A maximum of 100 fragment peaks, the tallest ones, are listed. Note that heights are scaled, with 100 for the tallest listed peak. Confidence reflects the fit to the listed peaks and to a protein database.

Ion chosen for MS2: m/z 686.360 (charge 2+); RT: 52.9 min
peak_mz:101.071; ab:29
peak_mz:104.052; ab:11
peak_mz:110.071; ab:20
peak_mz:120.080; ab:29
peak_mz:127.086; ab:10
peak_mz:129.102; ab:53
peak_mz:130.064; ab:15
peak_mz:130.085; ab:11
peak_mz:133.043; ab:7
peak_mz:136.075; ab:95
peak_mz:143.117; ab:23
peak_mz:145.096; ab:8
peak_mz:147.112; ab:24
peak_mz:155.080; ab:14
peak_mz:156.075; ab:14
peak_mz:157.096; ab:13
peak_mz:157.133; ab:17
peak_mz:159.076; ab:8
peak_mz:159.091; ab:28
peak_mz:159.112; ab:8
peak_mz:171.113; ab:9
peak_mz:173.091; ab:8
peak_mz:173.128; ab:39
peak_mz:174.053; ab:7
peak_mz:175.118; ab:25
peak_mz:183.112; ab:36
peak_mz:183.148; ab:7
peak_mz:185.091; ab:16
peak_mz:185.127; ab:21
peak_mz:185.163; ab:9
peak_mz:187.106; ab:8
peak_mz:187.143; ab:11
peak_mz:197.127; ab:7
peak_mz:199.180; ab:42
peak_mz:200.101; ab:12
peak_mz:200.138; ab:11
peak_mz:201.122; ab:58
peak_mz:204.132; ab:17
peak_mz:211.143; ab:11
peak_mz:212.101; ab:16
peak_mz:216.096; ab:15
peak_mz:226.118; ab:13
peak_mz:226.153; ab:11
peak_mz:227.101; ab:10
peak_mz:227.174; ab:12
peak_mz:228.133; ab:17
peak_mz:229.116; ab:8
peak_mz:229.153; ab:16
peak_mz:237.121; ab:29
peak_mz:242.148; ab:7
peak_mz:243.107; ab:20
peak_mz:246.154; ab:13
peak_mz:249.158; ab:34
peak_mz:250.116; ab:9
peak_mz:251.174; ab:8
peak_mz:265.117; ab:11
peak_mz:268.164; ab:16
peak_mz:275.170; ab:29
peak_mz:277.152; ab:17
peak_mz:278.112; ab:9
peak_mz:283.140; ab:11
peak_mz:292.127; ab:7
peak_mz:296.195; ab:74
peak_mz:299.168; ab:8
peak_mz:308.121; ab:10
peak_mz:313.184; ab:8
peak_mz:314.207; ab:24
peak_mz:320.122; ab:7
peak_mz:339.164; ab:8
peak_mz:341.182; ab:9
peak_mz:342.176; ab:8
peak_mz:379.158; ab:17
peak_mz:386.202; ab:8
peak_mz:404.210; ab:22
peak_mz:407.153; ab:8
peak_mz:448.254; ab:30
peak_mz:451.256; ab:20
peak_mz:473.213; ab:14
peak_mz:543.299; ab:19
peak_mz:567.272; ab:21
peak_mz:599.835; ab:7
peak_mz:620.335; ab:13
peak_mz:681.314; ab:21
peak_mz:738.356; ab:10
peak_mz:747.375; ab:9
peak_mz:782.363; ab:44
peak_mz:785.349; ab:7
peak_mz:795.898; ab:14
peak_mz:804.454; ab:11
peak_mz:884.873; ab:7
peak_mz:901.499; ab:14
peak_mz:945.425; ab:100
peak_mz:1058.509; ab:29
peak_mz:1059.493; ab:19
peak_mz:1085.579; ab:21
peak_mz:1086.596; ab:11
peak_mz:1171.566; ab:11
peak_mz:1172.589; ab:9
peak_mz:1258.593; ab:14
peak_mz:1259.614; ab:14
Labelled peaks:
945.425 → y8
136.075 → Imm-Y
296.195 → b3-H2O
201.122 → b2
129.102 → y1-H2O
782.363 → y7
173.128 → a2
183.112 → b2-H2O
275.170 → y3
1058.509 → y9
147.112 → y1
314.207 → b3
404.210 → y4
567.272 → y5
681.314 → y6
204.132 → y2
379.158 → YTN internal
473.213 → y8(2+)
130.085 → y1-NH3
187.106 → y2-NH3
407.153 → NYE internal
386.202 → y4-H2O
Shortlist:
* ISLIYTNYEAGK (99%)
Intensity explained: 41%
Bonds covered: 10 of 11
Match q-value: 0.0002
Protein match: Glutathione S-transferase P (GSTP1, P09211)
Residues: 105-116
Species: Homo sapiens

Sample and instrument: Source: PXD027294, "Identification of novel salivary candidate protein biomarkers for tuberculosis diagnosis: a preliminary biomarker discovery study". Organism of origin: Homo sapiens. Experimental condition: material: saliva. The peptides result from digestion with trypsin. Acquisition: HCD on Q Exactive.